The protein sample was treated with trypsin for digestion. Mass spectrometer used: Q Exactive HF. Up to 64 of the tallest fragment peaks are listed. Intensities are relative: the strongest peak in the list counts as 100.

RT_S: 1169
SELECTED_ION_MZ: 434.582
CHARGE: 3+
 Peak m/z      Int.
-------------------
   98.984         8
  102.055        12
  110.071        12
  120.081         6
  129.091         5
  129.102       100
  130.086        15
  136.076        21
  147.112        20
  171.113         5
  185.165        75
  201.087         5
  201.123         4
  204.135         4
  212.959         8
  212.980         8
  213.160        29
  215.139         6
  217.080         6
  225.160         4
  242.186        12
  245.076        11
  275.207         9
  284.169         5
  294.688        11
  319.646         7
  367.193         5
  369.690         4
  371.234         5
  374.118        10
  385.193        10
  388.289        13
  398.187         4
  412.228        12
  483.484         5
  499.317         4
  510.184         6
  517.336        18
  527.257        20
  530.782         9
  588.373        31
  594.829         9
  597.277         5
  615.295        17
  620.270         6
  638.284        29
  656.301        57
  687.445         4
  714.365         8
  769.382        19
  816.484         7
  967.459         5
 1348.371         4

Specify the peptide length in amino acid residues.
Residue count: 11.

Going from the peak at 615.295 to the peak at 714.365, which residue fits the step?
Observed difference: 99.070. Matching residue: valine (V). Residue mass: 99.068.

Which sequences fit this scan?
1) LKDEEVAQ(deam)LKK - 0.99

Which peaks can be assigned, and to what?
y1-H2O at 129.102, y5 at 588.373, y1 at 147.112, y4 at 517.336, b5 at 615.295, y1-NH3 at 130.086, y3 at 388.289, imm. E at 102.055, b2 at 242.186, y5^2+ at 294.688, internal DEE at 374.118, y2 at 275.207, y9^2+ at 530.782, y10^2+ at 594.829, b6 at 714.365, y7 at 816.484, b5-H2O at 597.277, y6 at 687.445, b2-NH3 at 225.160